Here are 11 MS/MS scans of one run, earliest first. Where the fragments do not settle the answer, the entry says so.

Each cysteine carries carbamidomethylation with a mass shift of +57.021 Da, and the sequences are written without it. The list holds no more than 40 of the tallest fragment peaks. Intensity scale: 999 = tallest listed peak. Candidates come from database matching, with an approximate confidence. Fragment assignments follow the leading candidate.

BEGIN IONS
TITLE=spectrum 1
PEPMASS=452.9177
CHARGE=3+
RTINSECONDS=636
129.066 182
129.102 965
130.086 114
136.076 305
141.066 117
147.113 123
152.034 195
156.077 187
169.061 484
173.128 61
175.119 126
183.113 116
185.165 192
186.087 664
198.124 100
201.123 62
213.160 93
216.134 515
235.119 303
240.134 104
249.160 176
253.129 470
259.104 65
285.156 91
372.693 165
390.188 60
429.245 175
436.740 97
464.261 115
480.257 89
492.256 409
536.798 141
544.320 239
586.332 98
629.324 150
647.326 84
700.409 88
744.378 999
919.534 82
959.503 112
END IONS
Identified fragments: y1 (156.077), b2-NH3 (169.061), LS-CO internal (173.128), LS-H2O internal (183.113), VL-CO internal (185.165), b2 (186.087), SK-H2O internal (198.124), LS internal (201.123), VL internal (213.160), SK internal (216.134), y2-H2O (235.119), y2 (253.129), b3 (285.156), y7^2 (372.693), y3 (390.188), y8^2 (436.740), y9^2 (480.257), PGSIH internal (492.256), y10^2 (536.798), y11^2 (586.332), y6 (647.326), y7 (744.378), y9 (959.503)
Candidate sequences: {"GQVLSKPGSIHPH": "99%"}
Elemental formula: C60H97N19O17 | Monoisotopic mass: 1355.7310 Da | Share of listed intensity explained: 63% | Observed mass: 1355.731 Da

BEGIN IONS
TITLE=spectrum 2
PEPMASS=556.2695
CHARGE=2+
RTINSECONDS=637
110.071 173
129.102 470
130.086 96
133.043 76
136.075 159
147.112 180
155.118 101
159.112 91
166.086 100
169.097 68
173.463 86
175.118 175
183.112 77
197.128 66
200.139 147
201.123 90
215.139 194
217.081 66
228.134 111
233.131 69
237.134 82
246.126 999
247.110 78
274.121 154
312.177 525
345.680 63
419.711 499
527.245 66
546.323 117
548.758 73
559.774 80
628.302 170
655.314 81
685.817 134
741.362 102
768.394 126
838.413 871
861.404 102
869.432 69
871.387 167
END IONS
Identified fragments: imm(H) (110.071), a1 (133.043), y1 (175.118), a2 (246.126), b2 (274.121), y2 (312.177), y8^2 (419.711), PGSVAD internal (527.245), y7 (741.362), y8 (838.413)
Candidate sequences: {"CIPGSVADHR": "65%"}
Observed mass: 1110.524 Da

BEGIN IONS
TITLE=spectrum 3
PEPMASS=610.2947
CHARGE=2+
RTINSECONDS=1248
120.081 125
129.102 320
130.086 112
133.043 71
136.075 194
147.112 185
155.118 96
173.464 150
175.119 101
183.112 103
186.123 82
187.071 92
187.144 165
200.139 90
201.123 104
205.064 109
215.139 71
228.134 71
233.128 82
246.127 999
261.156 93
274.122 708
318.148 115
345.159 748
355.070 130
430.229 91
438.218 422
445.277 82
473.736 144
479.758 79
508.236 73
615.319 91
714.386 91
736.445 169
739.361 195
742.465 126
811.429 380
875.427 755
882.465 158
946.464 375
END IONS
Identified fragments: y1-H2O (129.102), y1-NH3 (130.086), a1 (133.043), y1 (147.112), AD internal (187.071), LN-CO internal (200.139), LN internal (228.134), a2 (246.127), y2 (261.156), b2 (274.122), b3 (345.159), y8^2 (438.218), y4 (445.277), y9^2 (473.736), y8-CH4SO (811.429), y8 (875.427), y9-CH4SO (882.465), y9 (946.464)
Candidate sequences: {"CLAPM[Oxidation]ADALNK": "99%"}
Elemental formula: C50H86N14O17S2 | Monoisotopic mass: 1218.5737 Da | Share of listed intensity explained: 70% | Observed mass: 1218.575 Da

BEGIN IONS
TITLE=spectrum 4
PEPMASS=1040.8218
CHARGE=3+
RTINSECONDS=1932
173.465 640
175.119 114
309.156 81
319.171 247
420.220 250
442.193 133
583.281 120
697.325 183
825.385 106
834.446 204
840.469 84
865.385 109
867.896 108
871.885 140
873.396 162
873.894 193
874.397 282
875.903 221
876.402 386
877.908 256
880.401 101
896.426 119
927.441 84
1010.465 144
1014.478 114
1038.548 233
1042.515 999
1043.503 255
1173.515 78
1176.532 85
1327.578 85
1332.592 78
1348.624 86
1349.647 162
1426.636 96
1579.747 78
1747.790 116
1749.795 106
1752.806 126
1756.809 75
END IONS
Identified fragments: y1 (175.119), y3 (319.171), y4 (420.220), b5-NH3 (442.193), y5 (583.281), y6 (697.325), y7 (825.385), y15^2 (871.885), y8 (896.426), y9 (1010.465), y10 (1173.515)
Candidate sequences: {"GNVTSNINSTNSSVPTQDQYNAQNYTGSR via the M+3 peak": "55%", "GN[Deamidated]VTSNINSTNSSVPTQDQYNAQNYTGSR via the M+2 peak": "20%"}
Observed mass: 3119.444 Da (M+3 peak)

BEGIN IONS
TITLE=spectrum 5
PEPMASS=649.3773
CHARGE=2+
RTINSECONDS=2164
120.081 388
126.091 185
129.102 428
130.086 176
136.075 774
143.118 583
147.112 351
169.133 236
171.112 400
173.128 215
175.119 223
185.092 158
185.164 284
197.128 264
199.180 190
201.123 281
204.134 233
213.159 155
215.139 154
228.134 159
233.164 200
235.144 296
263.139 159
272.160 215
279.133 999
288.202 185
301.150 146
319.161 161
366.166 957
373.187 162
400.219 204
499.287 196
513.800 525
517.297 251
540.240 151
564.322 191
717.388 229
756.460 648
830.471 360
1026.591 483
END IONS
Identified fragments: y1-H2O (129.102), y1-NH3 (130.086), a2 (143.118), y1 (147.112), b2 (171.112), b3 (272.160), y10^2 (513.800), y11^2 (564.322), y7 (717.388), y8 (830.471), y10 (1026.591)
Candidate sequences: {"GITPVINTGIANK": "90%"}
Elemental formula: C57H100N16O18 | Monoisotopic mass: 1296.7402 Da | Share of listed intensity explained: 31% | Observed mass: 1296.740 Da

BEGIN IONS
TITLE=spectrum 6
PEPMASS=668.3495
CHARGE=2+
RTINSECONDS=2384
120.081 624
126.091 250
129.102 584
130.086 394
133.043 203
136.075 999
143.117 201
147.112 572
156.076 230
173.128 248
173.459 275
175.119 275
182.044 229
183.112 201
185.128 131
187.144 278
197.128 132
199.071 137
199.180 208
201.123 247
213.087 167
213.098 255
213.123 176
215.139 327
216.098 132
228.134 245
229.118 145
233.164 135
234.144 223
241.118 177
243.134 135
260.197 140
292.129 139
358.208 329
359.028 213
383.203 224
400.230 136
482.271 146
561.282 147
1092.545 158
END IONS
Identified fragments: y1 (156.076), a2 (187.144), b2-H2O (197.128), y2 (213.098), b2 (215.139), y4 (383.203), y5 (482.271), y11^2 (561.282)
Candidate sequences: {"LTPDEQGLVGIGH": "85%"}
Elemental formula: C58H94N16O20 | Monoisotopic mass: 1334.6830 Da | Share of listed intensity explained: 17% | Observed mass: 1334.684 Da

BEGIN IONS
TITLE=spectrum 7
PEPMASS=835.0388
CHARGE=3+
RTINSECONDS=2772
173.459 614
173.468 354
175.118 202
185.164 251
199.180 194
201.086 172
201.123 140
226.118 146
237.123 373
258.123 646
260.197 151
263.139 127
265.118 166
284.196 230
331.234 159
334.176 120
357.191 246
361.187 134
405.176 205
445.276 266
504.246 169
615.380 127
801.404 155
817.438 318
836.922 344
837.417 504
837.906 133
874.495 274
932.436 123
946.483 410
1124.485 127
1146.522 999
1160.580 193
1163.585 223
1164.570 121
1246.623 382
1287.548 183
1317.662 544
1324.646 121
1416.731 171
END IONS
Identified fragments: y2 (260.197), y4 (445.276), y6 (615.380), y8 (817.438), y9 (946.483), y11 (1160.580)
Candidate sequences: {"GEPDHWNNETYDVEDSAVGQIK": "90%"}
Elemental formula: C107H155N29O41 | Monoisotopic mass: 2502.0935 Da | Share of listed intensity explained: 14% | Observed mass: 2502.095 Da

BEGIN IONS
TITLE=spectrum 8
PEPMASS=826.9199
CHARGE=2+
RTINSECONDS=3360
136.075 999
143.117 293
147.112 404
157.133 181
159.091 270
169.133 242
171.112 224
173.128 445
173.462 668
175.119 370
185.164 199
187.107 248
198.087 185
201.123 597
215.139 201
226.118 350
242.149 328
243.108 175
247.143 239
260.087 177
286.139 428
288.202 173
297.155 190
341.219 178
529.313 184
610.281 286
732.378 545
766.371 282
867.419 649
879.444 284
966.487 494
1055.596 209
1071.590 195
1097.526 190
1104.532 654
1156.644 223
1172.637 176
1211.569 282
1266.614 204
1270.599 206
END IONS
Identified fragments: a2 (143.117), b2 (171.112), y1 (175.119), b3 (286.139), y7 (732.378), y8 (879.444), y12 (1266.614)
Candidate sequences: {"GIDVSTAQFPFAGNAR via the M+2 peak": "80%"}
Observed mass: 1651.825 Da (M+2 peak)

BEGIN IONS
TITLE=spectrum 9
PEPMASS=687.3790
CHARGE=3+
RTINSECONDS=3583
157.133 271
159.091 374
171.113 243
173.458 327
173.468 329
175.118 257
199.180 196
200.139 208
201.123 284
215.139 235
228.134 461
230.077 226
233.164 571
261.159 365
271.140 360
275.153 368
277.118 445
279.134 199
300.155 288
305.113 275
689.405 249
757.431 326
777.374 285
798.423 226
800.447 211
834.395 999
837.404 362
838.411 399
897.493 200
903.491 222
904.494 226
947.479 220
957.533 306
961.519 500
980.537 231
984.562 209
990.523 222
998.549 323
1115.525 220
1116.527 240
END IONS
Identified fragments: a2 (157.133), y2-H2O (200.139), y2-NH3 (201.123), IGG internal (228.134), GGD internal (230.077), LAD internal (300.155), y9 (777.374), y10 (834.395), y11 (947.479), b10-H2O (980.537), b10 (998.549)
Candidate sequences: {"ALADLKDAVTIIGGGDSTAAAK via the M+2 peak": "90%"}
Elemental formula: C88H152N24O32 | Monoisotopic mass: 2057.1004 Da | Share of listed intensity explained: 30% | Observed mass: 2059.115 Da (M+2 peak)

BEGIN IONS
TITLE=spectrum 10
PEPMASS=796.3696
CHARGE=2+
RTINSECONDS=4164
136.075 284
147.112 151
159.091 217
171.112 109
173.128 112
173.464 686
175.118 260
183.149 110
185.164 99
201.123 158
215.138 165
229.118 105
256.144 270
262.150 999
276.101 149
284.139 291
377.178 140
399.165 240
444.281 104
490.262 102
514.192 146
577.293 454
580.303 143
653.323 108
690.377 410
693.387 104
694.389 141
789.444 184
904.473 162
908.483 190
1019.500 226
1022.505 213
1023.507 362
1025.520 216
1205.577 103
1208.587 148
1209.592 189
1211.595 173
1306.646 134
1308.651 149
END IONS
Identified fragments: imm(W) (159.091), y1 (175.118), y2 (262.150), y3 (377.178), PWD internal (399.165), y4 (490.262), PWDD internal (514.192), y5 (577.293), y6 (690.377), y7 (789.444), y8 (904.473), y9 (1019.500), y10 (1205.577)
Candidate sequences: {"GDNPWDDVISLDSR via the M+3 peak": "99%"}
Elemental formula: C67H101N19O26 | Monoisotopic mass: 1587.7165 Da | Share of listed intensity explained: 42% | Observed mass: 1590.725 Da (M+3 peak)

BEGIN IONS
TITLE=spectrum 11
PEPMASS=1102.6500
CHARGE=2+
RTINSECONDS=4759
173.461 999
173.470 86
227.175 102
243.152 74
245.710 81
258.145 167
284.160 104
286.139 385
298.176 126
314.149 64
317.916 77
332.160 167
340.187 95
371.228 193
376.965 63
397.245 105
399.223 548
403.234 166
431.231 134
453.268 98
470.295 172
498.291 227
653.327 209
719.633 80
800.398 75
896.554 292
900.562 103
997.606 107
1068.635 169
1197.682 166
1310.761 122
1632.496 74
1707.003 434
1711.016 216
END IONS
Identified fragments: IL internal (227.175), a3 (258.145), b3 (286.139), PVT internal (298.176), a4 (371.228), VPVT internal (397.245), b4 (399.223), y4-NH3 (470.295), b5 (498.291), y8 (896.554), y9 (997.606), y10 (1068.635), y11 (1197.682), y12 (1310.761), y16 (1707.003)
Candidate sequences: {"N[Deamidated]GILVPVTVIEATPNVVLQVK": "85%"}
Elemental formula: C101H174N24O30 | Monoisotopic mass: 2203.2828 Da | Share of listed intensity explained: 53% | Observed mass: 2203.285 Da

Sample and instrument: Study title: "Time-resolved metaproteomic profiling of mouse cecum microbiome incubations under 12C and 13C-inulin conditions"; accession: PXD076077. Cleaved with trypsin. Spectra were acquired by HCD fragmentation; the instrument was Orbitrap Fusion.